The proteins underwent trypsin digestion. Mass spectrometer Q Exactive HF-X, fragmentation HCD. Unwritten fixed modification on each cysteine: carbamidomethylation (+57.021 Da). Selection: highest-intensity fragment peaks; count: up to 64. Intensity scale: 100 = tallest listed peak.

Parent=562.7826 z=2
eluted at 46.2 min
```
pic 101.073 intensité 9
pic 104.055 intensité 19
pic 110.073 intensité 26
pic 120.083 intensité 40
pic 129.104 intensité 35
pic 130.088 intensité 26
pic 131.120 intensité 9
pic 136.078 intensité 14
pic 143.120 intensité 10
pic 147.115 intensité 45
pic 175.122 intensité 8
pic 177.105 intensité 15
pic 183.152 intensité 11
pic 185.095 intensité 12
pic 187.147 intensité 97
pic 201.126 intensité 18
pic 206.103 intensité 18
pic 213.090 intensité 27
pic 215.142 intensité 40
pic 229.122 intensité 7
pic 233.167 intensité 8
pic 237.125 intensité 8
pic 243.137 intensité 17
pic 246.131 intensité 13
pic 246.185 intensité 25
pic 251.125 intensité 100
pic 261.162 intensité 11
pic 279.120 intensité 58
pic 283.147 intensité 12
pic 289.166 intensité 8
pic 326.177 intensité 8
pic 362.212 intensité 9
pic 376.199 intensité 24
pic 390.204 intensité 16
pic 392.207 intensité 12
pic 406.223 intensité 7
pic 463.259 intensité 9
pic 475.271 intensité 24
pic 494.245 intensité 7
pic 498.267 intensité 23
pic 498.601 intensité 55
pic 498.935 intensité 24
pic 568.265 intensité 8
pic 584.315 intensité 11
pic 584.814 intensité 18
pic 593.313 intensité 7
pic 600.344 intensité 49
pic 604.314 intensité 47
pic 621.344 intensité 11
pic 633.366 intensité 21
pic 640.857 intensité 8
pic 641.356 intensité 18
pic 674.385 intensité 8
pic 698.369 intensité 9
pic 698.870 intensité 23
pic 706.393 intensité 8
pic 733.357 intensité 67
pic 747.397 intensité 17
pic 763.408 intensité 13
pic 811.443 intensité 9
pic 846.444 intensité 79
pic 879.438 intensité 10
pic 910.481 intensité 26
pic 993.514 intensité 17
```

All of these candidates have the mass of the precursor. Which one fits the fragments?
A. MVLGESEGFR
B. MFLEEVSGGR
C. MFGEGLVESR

Choice B, MFLEEVSGGR.

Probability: 99%
Identified fragments: 175.122 (y1) | 289.166 (y3) | 376.199 (y4) | 475.271 (y5) | 604.314 (y6) | 733.357 (y7) | 846.444 (y8) | 993.514 (y9) | 279.120 (b2) | 392.207 (b3) | 251.125 (a2) | 104.055 (imm(M)) | 120.083 (imm(F))